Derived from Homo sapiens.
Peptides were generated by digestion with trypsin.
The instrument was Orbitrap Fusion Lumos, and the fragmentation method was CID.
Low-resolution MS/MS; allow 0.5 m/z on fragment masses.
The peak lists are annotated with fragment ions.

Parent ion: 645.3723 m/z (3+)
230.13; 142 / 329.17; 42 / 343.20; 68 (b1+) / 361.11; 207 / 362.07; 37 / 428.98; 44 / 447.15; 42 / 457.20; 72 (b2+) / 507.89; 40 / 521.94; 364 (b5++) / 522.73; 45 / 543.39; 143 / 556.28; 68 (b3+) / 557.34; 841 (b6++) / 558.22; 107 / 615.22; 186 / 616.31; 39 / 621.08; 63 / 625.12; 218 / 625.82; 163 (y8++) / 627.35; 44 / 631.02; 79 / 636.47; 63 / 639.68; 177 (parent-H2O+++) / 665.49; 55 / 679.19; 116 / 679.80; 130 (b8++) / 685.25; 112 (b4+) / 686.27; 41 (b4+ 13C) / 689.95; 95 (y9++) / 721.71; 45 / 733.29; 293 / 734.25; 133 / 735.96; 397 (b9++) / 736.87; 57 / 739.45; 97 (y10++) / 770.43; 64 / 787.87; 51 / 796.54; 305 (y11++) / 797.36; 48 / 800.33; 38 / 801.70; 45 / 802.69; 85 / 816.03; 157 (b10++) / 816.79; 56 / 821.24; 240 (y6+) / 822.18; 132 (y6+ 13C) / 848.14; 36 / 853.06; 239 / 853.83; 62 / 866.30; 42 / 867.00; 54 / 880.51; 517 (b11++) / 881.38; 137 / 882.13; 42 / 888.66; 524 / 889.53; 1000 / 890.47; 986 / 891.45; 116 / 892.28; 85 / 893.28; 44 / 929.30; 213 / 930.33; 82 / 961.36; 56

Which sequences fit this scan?
1) [TMT6plex]-LNVEK[TMT6plex]APFLC[Carbamidomethyl]ER: 0.99

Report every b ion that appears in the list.
b1, b2, b3, b4, b5, b6, b8, b9, b10 and b11.

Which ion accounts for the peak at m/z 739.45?
The annotation at m/z 739.45 is y10++, which stands for the last 10 residues (VEKAPFLCER), charge 2+.